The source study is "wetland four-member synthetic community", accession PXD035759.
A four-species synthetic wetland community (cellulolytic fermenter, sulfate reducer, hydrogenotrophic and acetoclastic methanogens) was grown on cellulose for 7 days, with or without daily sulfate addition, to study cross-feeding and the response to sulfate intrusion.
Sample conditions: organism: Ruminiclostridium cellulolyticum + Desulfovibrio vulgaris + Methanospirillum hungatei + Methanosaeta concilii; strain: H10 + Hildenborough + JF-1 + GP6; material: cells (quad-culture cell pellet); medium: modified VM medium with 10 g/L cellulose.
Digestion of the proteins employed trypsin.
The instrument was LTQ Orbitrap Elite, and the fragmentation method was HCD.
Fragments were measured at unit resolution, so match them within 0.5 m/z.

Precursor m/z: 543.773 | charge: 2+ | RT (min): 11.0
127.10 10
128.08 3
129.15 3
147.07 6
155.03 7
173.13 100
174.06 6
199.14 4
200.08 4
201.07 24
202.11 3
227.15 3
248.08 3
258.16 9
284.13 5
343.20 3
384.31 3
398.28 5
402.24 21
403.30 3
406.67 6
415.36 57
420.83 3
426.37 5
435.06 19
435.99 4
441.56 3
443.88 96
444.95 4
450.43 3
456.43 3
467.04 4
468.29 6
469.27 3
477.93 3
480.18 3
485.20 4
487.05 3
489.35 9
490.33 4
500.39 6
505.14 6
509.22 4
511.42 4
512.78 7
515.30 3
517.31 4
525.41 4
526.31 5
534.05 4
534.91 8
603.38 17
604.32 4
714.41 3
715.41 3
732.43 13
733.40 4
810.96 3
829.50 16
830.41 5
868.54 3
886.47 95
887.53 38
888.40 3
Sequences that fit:
  SIGPENSPGTK, 99%
Modified residues: none | Formula: C45H75N13O18 | Bond coverage: 7 of 10 | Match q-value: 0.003 | From protein: Respiratory-chain NADH dehydrogenase domain 51 kDa subunit (Ccel_2304, B8I4Y7) | Species: Ruminiclostridium cellulolyticum | Precursor neutral mass: 1085.531 Da
Peaks accounted for:
  129.15 y1-H2O
  147.07 y1
  173.13 a2
  201.07 b2
  258.16 b3
  384.31 y4-H2O
  402.24 y4
  403.30 y4 iso1
  415.36 y8++
  443.88 y9++
  489.35 y5
  490.33 y5 iso1
  534.91 precursor-H2O++
  603.38 y6
  604.32 y6 iso1
  714.41 y7-H2O
  732.43 y7
  733.40 y7 iso1
  829.50 y8
  830.41 y8 iso1
  868.54 y9-H2O
  886.47 y9
  887.53 y9 iso1